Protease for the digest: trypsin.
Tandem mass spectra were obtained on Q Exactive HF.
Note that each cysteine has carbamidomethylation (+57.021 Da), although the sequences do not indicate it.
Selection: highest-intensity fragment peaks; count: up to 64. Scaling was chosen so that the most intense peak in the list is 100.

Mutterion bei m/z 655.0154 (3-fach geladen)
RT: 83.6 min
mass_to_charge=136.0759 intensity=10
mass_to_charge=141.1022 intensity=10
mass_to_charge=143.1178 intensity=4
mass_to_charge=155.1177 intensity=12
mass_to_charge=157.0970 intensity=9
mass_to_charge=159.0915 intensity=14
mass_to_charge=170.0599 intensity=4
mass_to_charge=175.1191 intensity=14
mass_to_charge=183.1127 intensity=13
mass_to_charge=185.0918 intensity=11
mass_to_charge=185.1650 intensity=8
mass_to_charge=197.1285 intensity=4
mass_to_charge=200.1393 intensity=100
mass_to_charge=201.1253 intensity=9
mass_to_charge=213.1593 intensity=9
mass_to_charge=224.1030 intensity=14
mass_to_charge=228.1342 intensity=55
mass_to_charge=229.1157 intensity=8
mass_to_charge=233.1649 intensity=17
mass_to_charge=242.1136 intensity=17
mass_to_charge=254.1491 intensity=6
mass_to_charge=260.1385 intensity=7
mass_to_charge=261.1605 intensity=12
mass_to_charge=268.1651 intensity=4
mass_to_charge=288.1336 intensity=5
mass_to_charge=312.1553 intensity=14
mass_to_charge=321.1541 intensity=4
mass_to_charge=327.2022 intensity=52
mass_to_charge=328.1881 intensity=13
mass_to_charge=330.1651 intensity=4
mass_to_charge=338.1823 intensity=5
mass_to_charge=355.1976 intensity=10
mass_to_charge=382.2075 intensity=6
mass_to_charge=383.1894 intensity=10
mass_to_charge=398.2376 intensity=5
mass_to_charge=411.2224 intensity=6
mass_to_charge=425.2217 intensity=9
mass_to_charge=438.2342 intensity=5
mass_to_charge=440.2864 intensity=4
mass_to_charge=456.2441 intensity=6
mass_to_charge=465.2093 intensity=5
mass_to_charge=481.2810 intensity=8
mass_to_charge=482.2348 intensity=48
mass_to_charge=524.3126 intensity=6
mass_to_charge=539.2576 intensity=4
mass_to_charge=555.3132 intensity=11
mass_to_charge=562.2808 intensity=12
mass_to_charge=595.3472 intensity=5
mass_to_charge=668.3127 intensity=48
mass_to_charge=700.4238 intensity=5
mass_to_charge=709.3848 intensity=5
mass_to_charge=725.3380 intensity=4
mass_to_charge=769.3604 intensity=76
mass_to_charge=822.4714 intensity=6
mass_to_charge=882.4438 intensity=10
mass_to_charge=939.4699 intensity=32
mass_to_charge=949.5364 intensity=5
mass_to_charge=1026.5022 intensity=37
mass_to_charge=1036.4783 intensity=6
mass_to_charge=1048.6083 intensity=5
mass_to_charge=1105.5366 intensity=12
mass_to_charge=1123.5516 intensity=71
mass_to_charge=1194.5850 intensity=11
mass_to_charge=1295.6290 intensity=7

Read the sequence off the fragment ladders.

Neutral precursor mass: 1962.024 Da, from m/z 655.0154 at charge 3+.

y series, C-terminal end first, starting from the mass of water plus a proton (19.018):
y1 175.1191: +156.1013 = R
y2 338.1823: +163.0632 = Y
y4 482.2348: +144.0525 = a gap that may be G + S (this step gives no order)
y5 668.3127: +186.0779 = W
y6 769.3604: +101.0477 = T
y7 882.4438: +113.0834 = L/I
y8 939.4699: +57.0261 = G
y9 1026.5022: +87.0323 = S
y10 1123.5516: +97.0494 = P
y11 1194.5850: +71.0334 = A
y12 1295.6290: +101.0440 = T
The gap from the last y ion to the whole peptide (MH+) is 667.40, which corresponds to a stretch that the mass alone does not identify

b ladder, starting at 1.007 for a proton, read from the N-terminus:
b2 228.1342: +227.1269 = a gap that may be A + R, or L/I + N, or Q + V (this step gives no order)
b3 327.2022: +99.0680 = V
b4 440.2864: +113.0842 = L/I
b5 555.3132: +115.0268 = D

Joining the ladders at b 555.3132 and y 1295.6290: 113.10 = L/I

So far the sequence reads <227.1269>VLDLTAPSGLTW<144.0525>YR, with masses in place of the unread parts. Each L may be isoleucine.

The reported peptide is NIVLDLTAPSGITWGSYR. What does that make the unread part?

227.1269: NI, 227.127 by calculation
144.0525: GS, 144.053 by calculation
Total: 1962.021 Da calculated, 1962.024 Da from the precursor.

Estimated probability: 0.99
Assignments: 136.0759 (Y immonium), 157.0970 (int PS-CO), 159.0915 (W immonium), 175.1191 (y1), 185.0918 (int PS), 185.1650 (int IV-CO), 200.1393 (a2), 201.1253 (int LD-CO), 213.1593 (int IV), 224.1030 (int PSG-H2O), 228.1342 (b2), 229.1157 (int LD), 242.1136 (int PSG), 260.1385 (int TW-CO), 288.1336 (int TW), 312.1553 (int DLT-H2O), 321.1541 (y2-NH3), 327.2022 (b3), 328.1881 (int VLD), 330.1651 (int DLT), 338.1823 (y2), 355.1976 (int PSGI), 440.2864 (b4), 456.2441 (int PSGIT), 465.2093 (y4-NH3), 482.2348 (y4), 555.3132 (b5), 562.2808 (y10++), 668.3127 (y5), 769.3604 (y6), 822.4714 (b8-H2O), 882.4438 (y7), 939.4699 (y8), 1026.5022 (y9), 1105.5366 (y10-H2O), 1123.5516 (y10), 1194.5850 (y11), 1295.6290 (y12)